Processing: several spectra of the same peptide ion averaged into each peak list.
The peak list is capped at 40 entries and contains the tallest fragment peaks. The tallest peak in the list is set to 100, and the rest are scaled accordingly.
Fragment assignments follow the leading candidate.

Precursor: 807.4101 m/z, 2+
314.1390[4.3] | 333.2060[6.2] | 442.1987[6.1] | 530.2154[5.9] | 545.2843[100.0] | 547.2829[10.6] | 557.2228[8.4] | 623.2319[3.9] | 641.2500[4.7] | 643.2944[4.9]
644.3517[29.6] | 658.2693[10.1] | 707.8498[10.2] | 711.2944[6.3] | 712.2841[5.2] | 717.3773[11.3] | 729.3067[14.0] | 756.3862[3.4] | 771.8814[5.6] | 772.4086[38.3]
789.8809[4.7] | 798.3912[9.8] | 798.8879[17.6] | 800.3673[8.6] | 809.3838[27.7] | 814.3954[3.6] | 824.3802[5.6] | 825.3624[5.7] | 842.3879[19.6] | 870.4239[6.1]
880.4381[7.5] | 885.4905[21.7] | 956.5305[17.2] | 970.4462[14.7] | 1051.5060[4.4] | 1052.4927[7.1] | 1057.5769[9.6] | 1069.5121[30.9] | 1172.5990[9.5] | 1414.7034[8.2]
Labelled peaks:
| m/z | ion |
|---|---|
| 333.2060 | y3 +VSK |
| 545.2843 | y5 +PD |
| 644.3517 | y6 +V |
| 772.4086 | y7 +Q |
| 885.4905 | y8 +I |
| 956.5305 | y9 +A |
| 1057.5769 | y10 +T |
| 1172.5990 | y11 +D |
| 1414.7034 | y14 +GGQ |
| 707.8498 | y14++ |
| 771.8814 | y15++ +Q |
| 314.1390 | b4 |
| 442.1987 | b5 +Q |
| 557.2228 | b6 +D |
| 658.2693 | b7 +T |
| 729.3067 | b8 +A |
| 842.3879 | b9 +I |
| 970.4462 | b10 +Q |
| 1069.5121 | b11 +V |
| 641.2500 | b7-NH3 |
| 711.2944 | b8-H2O |
| 712.2841 | b8-NH3 |
| 824.3802 | b9-H2O |
| 825.3624 | b9-NH3 |
| 1051.5060 | b11-H2O |
| 1052.4927 | b11-NH3 |
| 814.3954 | a9 |
| 798.3912 | precursor-H2O++ |
| 798.8879 | precursor-NH3++ |
Rank 1: AQGGQDTAIQVPDVSK (0.99)
Modified residues: none
Chemical formula: C67H112N20O26
Intensity explained: 82%
Bond coverage: 11 of 15
Order not shown by the fragments: P12-D13, V14-K16

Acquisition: Sample organism: Zea mays. The fragmentation method was CID.